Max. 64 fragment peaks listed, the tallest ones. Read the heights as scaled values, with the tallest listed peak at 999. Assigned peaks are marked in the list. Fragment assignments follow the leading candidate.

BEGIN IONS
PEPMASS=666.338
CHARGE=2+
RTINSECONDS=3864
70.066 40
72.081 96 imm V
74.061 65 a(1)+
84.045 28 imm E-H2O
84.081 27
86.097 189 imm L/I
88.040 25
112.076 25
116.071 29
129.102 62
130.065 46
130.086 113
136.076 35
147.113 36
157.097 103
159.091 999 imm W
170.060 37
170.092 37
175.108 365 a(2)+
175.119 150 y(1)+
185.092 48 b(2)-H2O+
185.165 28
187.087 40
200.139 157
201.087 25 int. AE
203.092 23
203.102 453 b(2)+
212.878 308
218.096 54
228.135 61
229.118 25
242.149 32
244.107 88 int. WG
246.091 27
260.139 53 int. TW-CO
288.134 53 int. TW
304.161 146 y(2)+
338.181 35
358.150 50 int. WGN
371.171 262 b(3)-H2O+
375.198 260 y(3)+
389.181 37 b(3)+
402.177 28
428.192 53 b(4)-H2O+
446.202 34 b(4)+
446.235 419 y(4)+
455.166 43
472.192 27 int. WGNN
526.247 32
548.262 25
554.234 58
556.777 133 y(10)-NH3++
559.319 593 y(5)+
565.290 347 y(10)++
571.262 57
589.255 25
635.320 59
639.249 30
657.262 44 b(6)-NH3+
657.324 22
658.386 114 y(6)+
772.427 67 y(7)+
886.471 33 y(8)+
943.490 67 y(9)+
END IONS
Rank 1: TTWGNNVLAAER
Posterior probability: 99%
PTMs: none; Calculated monoisotopic mass: 1330.6630 Da; Intensity explained: 75%; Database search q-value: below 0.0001; Protein: Aldehyde dehydrogenase (NAD ) (CNAG_05113, J9VJJ3); Protein's organism: Cryptococcus neoformans; Order not fixed by the main ion series: none

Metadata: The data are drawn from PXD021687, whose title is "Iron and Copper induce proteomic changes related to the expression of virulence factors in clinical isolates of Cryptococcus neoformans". The sample is from Cryptococcus neoformans VNI. The study asks how combined iron and copper exposure changes the cytoplasmic proteome of two clinical isolates of Cryptococcus neoformans var. grubii VNI with high and low pathogenicity. Each isolate was grown in minimal medium with or without 50 µM iron plus 500 µM copper, in four biological replicates, and the conditions were compared by label-free quantitative proteomics. The proteins had been digested by trypsin. The experiment used Q Exactive HF as its mass spectrometer.